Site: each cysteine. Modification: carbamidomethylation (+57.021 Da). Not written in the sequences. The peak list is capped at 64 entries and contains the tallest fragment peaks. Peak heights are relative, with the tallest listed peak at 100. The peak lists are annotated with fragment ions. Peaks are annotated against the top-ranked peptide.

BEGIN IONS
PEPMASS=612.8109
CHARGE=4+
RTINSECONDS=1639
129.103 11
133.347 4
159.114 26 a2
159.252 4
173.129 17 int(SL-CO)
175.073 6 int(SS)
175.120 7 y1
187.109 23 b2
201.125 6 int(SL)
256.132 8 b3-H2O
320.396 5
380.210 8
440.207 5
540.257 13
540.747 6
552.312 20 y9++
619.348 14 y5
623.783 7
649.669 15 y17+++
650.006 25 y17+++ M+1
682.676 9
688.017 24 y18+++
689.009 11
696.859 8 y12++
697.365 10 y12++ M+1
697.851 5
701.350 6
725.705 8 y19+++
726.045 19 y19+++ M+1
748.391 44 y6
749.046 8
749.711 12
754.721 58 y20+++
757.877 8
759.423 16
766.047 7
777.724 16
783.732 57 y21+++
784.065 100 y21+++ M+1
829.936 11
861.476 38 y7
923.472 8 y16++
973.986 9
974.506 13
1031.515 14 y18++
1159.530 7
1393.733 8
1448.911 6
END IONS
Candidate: VSSLDTSTHKSSDNKLEETLTR
Conf.: 0.99
Lower-ranked matches: none found
Molecular formula: C100H170N30O41
Calculated monoisotopic mass: 2447.2140 Da
Precursor error: +0.2 ppm
Matched intensity: 72%
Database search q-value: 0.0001
Protein match: ATP-dependent RNA helicase DDX50 (DDX50, Q9BQ39)
Location: 111-132
Measured neutral mass: 2447.214 Da
Residues the ladder does not order: S7-K10, S11-D13, N14-K15, E18-T21

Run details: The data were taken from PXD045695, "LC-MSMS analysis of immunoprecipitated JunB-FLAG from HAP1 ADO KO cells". The analysed material came from Homo sapiens. Recorded for this sample: strain: HAP1; material: cells; genotype: ADO knockout, transfected with JUNB-FLAG plasmid; health: chronic myelogenous leukemia derived cell line; treatment: non-targeting control siRNA; dose: 25 nM siRNA; medium: IMDM; extract: JUNB-FLAG immunoprecipitation (Flag-Trap), Arg-C digest. Precursors were fragmented using HCD; instrument: Orbitrap Eclipse.